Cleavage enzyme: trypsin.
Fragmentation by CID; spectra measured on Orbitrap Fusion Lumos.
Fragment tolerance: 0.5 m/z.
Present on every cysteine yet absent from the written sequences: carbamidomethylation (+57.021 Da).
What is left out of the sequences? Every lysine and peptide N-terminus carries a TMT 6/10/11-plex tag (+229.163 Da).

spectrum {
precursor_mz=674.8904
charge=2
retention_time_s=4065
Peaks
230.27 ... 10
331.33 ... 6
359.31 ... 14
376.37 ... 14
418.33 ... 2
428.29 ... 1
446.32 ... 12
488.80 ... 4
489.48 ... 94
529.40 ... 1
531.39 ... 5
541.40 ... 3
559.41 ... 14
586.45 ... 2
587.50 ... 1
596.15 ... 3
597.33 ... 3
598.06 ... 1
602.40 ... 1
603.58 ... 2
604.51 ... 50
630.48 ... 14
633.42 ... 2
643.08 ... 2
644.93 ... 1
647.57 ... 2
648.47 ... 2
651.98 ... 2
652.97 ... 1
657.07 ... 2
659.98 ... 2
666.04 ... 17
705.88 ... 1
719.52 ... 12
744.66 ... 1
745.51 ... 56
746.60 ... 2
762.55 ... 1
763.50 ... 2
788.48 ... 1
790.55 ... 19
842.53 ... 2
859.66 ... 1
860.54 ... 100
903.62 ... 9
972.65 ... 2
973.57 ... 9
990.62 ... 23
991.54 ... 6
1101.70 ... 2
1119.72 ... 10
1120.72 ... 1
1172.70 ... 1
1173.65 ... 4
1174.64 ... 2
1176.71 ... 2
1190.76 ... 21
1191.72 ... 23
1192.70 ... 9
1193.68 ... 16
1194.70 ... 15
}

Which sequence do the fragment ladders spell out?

Precursor (2+) at m/z 674.8904: neutral mass 1347.766 Da.

Starting from water plus a proton (19.018), the y series reads from the C-terminus:
y1 376.37: +357.35 = K(+229.16)
y2 489.48: +113.11 = L/I
y3 604.51: +115.03 = D
y4 719.52: +115.01 = D
y5 790.55: +71.03 = A
y6 903.62: +113.07 = L/I
y7 990.62: +87.00 = S
Gap between the last y ion and the whole peptide (MH+): 358.15 = E with the terminal +229.16

b series, reading in from the N-terminus, initial value a proton (1.007):
b1 359.31: +358.30 = E with the terminal +229.16
b2 446.32: +87.01 = S
b3 559.41: +113.09 = L/I
b4 630.48: +71.07 = A
b5 745.51: +115.03 = D
b6 860.54: +115.03 = D
b7 973.57: +113.03 = L/I
Gap between the last b ion and the whole peptide (MH+, less water): 357.19 = K(+229.16)

The match is ESLADDLK (calculated mass 1347.765 Da). The steps do not tell L from I, so the letters chosen there are not shown by the ladders.

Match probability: 0.99
Ion assignments: 376.37 = y1 | 489.48 = y2 | 604.51 = y3 | 719.52 = y4 | 790.55 = y5 | 903.62 = y6 | 990.62 = y7 | 359.31 = b1 | 446.32 = b2 | 559.41 = b3 | 630.48 = b4 | 745.51 = b5 | 860.54 = b6 | 973.57 = b7 | 541.40 = b3-H2O | 331.33 = a1 | 418.33 = a2 | 531.39 = a3 | 666.04 = parent-H2O^2 | 746.60 = b5 isotope | 991.54 = y7 isotope